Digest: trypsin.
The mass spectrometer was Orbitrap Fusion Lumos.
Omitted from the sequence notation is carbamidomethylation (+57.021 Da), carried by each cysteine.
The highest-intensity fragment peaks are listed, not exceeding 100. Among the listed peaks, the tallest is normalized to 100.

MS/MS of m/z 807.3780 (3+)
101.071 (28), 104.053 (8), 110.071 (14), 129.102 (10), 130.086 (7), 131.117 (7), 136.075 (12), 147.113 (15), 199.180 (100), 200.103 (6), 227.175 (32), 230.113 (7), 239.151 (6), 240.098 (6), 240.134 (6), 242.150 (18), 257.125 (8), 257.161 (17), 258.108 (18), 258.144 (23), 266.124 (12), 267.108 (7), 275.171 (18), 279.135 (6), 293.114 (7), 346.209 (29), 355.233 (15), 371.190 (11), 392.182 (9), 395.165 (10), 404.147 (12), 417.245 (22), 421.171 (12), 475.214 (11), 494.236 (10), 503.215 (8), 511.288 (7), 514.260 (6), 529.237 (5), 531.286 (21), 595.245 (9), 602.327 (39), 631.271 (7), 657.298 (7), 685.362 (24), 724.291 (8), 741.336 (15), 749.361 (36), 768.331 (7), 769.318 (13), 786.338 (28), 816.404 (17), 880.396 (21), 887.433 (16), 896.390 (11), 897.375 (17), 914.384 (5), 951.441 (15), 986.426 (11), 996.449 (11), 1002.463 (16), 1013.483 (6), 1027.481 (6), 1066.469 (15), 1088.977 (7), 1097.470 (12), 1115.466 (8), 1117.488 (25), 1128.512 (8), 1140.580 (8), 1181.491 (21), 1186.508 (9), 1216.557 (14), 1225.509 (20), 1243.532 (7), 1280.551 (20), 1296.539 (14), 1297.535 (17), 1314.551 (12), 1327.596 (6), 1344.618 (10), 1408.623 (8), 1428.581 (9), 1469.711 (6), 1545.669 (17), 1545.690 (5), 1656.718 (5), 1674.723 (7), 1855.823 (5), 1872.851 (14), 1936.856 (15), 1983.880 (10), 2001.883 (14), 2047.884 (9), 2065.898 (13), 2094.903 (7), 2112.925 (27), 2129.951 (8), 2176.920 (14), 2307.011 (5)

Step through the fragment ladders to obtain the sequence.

With a charge of 3+, the precursor at m/z 807.3780 amounts to 2419.112 Da as a neutral molecule.

y series, C-terminal residue first, counted from water plus a proton (19.018):
y1 147.113: +128.095 = K
y2 275.171: +128.058 = Q
y3 346.209: +71.038 = A
y4 417.245: +71.036 = A
y5 531.286: +114.041 = N
y6 602.327: +71.041 = A
y7 749.361: +147.034 = M(+15.99)
y8 880.396: +131.035 = M
y9 951.441: +71.045 = A
y10 1066.469: +115.028 = D
y11 1181.491: +115.022 = D
y12 1280.551: +99.060 = V
y13 1408.623: +128.072 = Q
y14 1545.669: +137.046 = H
y15 1674.723: +129.054 = E
y17 1936.856: +262.133 = perhaps V + Y (order unknown)
y18 2065.898: +129.042 = E
From the final y ion to the full peptide (MH+): 354.22 = residues left unassigned

Take a proton (1.007) as the start and read the b series from the N-terminus:
b2 227.175: +226.168 = maybe L/I + L/I
b3 355.233: +128.058 = Q
b? 1140.580: +785.347 = residues left unassigned
b? 1469.711: +329.131 = residues left unassigned

The steps fix [gap 226.168]QE[gap 262.133]EHQVDDAMM[Oxidation]ANAAQK, where a mass stands for residues that they leave open.

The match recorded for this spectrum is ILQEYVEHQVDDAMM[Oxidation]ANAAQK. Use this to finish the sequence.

226.168 = IL (calculated 226.168)
262.133 = YV (calculated 262.132)
Total: 2419.115 Da calculated, 2419.112 Da from the precursor.

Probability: 0.95
Ions assigned: 199.180 [a2]; 602.327 [y6]; 749.361 [y7]; 227.175 [b2]; 346.209 [y3]; 101.071 [imm Q]; 1117.488 [y11-CH4SO]; 685.362 [y7-CH4SO]; 258.144 [y2-NH3]; 417.245 [y4]; 531.286 [y5]; 880.396 [y8]; 1181.491 [y11]; 1280.551 [y12]; 275.171 [y2]; 258.108 [internal-QE]; 242.150 [internal-LQ]; 816.404 [y8-CH4SO]; 257.161 [y2-H2O]; 1545.669 [y14]; 1002.463 [y10-CH4SO]; 355.233 [b3]; 951.441 [y9]; 1936.856 [y17]; 1066.469 [y10]; 147.113 [y1]; 1216.557 [y12-CH4SO]; 2176.920 [y19-NH3]; 1872.851 [y17-CH4SO]; 110.071 [imm H]; 2065.898 [y18]; 421.171 [internal-QEY]; 136.075 [imm Y]; 1097.470 [y19++]; 266.124 [internal-HQ]; 371.190 [internal-LQE]; 129.102 [y1-H2O]; 494.236 [internal-VEHQ]; 1344.618 [y13-CH4SO]; 395.165 [internal-EHQ]; 2047.884 [y18-H2O]; 392.182 [internal-EYV]; 1408.623 [y13]; 2129.951 [y19-CH4SO]; 104.053 [imm M]; 1128.512 [b20-H2O++]; 257.125 [internal-ANA]; 1140.580 [b9]; 267.108 [internal-EH]; 230.113 [internal-QE-CO]; 1088.977 [y19-NH3++]; 293.114 [internal-EY]; 1674.723 [y15]; 130.086 [y1-NH3]; 514.260 [y5-NH3]; 1469.711 [b12]; 200.103 [internal-AQ]; 240.098 [internal-QE-H2O]; 2307.011 [y20]; 1656.718 [y15-H2O]; 529.237 [internal-YVEH]